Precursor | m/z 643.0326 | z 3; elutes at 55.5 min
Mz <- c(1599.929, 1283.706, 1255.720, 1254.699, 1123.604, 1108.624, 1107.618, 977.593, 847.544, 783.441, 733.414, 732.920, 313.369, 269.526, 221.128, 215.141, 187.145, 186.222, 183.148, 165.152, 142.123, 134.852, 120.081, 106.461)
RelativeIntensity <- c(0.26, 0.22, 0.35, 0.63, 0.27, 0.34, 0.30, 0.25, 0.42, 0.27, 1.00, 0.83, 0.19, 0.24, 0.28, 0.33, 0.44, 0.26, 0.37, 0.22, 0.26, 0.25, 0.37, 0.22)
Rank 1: LTFTPIFMEAVAFAIKK
Estimated confidence: strong
Lower-ranked matches: none
Modified residues: none | Elemental formula: C94H147N19O22S | Precursor mass error: +3.7 ppm | Intensity explained: 46% | Bond coverage: 6 of 16 | Protein match: Dihydrolipoamide acetyltransferase component of pyruvate dehydrogenase complex (Celly_0487, F0R9Z3) | Residues: 270-286 | Taxon: Cellulophaga lytica | Observed mass: 1926.076 Da | Residues the ladder does not order: L1-T2, P5-I6, M8-E9, A10-K17
Marked peaks:
- y8, 847.54
- y10 +ME, 1107.62
- y11 +F, 1254.70
- y13²⁺ +PI, 732.92
- y14²⁺ +T, 783.44
- b2 +LT, 215.14
- a2, 187.15
- immonium F, 120.08
- y10+i, 1108.62

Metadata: Organisms in this study: Cellulophaga lytica and Pseudosulfitobacter pseudonitzschiae. Enzyme: trypsin. Spectra from Orbitrap Exploris 480, fragmentation method HCD.